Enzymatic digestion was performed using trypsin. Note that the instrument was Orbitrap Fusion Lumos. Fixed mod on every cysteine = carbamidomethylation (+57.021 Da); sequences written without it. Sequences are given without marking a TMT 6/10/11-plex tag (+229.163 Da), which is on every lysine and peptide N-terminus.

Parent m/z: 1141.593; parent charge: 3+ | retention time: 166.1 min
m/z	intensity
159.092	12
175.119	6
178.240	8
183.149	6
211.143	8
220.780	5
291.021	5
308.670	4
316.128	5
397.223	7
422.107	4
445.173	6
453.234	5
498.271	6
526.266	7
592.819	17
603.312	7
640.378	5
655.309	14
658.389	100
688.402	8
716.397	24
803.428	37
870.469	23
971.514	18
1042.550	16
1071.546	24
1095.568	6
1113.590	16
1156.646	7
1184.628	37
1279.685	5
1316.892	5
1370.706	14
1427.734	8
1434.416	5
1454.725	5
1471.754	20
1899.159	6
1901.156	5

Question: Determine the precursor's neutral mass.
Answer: 3421.757 Da, obtained as 3 × (m/z − 1.00728).

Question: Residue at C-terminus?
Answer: R, arginine.

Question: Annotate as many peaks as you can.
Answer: {"175.119": "y1 +R", "658.389": "y6", "870.469": "y8 +PD", "971.514": "y9 +T", "1042.550": "y10 +A", "1113.590": "y11 +A", "592.819": "y12²⁺ +A", "603.312": "b3 +VNC", "716.397": "b4 +I", "803.428": "b5 +S", "1071.546": "b8 +PGN", "1184.628": "b9 +I", "1370.706": "b10 +W", "1471.754": "b11 +T", "640.378": "y6-H2O", "1454.725": "b11-NH3", "688.402": "a4", "183.149": "internal PL-CO", "211.143": "internal PL", "316.128": "internal WE", "397.223": "internal PLW", "445.173": "internal WEE", "498.271": "internal IWTP", "526.266": "internal PLWE", "655.309": "internal PLWEE", "159.092": "Imm-W"}

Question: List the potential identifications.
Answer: VNCISPGNIWTPLWEELAAATPDPTATIR
Estimated confidence: 99%
Other possibilities: none close

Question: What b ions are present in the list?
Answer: b3, b4, b5, b8, b9, b10 and b11.

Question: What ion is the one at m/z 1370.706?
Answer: Assignment for m/z 1370.706: b10, i.e. the first 10 residues (VNCISPGNIW), charge 1+.

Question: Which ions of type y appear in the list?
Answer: y1, y6, y8, y9, y10, y11 and y12.